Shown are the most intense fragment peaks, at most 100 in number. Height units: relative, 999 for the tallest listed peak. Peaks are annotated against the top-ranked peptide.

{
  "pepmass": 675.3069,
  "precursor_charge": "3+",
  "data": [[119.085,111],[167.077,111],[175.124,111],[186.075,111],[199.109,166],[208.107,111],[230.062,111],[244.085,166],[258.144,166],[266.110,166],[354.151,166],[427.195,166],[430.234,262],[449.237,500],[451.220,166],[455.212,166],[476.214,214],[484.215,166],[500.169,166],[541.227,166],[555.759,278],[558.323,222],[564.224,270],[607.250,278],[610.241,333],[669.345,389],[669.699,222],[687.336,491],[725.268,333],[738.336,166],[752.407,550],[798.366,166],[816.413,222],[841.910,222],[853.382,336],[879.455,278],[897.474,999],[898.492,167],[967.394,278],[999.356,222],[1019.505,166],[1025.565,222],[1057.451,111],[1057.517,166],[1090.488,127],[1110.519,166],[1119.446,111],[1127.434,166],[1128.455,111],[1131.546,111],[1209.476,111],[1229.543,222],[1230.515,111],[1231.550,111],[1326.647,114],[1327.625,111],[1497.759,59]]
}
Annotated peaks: y(4) (430.234), y(6) +QE (687.336), y(8) +PL (897.474), y(8)++ (449.237), y(9) +C(+57.02) (1057.517), b(6) (738.336), b(7) +D (853.382), b(7)++ (427.195), b(8) +N (967.394), b(8)++ (484.215), b(9) +C(+57.02) (1127.434), b(9)++ (564.224), y(2)-H2O (258.144), y(8)-H2O (879.455), b(5)-H2O (607.250)
Sequence: KHDEDIDNC(+57.02)PLQEGPEK [0.90]
PTMs: carbamidomethylation on C9
Intensity explained: 38%
Cleavages seen: 6 of 16
Precursor neutral mass: 2022.899 Da

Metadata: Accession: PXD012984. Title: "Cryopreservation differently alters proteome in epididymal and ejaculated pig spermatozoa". Sample organism: Sus scrofa domesticus. Sample conditions: material: spermatozoa. For digestion, trypsin was used. The instrument used was TripleTOF 5600.